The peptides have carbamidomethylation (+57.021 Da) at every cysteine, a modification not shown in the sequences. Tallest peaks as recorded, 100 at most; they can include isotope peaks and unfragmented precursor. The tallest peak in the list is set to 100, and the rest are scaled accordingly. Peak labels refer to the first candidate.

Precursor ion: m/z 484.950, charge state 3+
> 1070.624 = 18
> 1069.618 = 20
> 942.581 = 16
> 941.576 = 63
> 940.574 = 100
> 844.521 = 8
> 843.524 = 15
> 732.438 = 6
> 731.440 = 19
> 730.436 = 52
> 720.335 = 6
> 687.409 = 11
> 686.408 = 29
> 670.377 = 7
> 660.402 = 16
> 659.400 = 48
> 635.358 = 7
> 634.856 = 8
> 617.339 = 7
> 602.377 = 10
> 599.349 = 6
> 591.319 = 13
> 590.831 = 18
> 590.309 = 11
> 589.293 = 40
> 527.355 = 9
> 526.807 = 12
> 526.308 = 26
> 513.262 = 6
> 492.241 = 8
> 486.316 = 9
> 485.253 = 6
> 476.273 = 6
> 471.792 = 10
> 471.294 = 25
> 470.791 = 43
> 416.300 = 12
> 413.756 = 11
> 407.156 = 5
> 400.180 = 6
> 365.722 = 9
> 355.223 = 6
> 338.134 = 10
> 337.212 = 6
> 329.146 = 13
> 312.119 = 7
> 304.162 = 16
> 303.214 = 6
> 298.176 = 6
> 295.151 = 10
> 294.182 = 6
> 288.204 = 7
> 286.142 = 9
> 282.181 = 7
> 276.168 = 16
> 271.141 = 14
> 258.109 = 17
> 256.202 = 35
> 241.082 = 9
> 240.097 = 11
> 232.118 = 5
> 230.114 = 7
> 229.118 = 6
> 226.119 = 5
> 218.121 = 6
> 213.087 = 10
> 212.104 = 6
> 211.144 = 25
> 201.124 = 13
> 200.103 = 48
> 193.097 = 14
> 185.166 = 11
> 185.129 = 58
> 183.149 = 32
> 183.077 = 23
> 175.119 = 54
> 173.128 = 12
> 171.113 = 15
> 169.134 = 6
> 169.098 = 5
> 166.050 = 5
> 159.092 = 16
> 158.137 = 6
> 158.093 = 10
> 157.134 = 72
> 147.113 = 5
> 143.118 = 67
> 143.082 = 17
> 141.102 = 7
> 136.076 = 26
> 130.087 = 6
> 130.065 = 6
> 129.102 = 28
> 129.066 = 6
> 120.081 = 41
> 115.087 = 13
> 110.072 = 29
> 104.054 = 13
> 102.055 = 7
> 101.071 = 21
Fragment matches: 175.119 y1 +R, 303.214 y2 +K, 416.300 y3 +L, 602.377 y4 +W, 659.400 y5 +G, 730.436 y6 +A, 365.722 y6^2, 843.524 y7 +L, 940.574 y8 +P, 470.791 y8^2, 1069.618 y9 +E, 634.856 y11^2 +AQ, 670.377 y12^2 +A, 185.129 b2 +IA, 513.262 b5 +AQE, 158.093 y1-NH3, 526.308 y9-H2O^2, 590.831 y10-NH3^2, 157.134 a2, 271.141 AAQ internal, 282.181 PLA internal, 329.146 AQE internal, 400.180 AAQE internal, 101.071 Q immonium, 102.055 E immonium, 159.092 W immonium, 158.137 a2 isotope, 471.294 y8^2 isotope, 471.792 y8^2 2nd isotope, 526.807 y9-H2O^2 isotope, 635.358 y11^2 isotope, 660.402 y5 isotope, 731.440 y6 isotope, 732.438 y6 2nd isotope, 844.521 y7 isotope, 941.576 y8 isotope, 942.581 y8 2nd isotope, 1070.624 y9 isotope
Interpretation: IAAQEPLAGWLKR
Confidence: 99%
PTMs: none
Elemental formula: C67H109N19O17
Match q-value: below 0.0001

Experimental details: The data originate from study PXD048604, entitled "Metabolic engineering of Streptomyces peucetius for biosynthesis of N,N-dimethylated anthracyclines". This one is from Streptomyces peucetius subsp. caesius. Protease used: trypsin. Acquired on Q Exactive HF with HCD.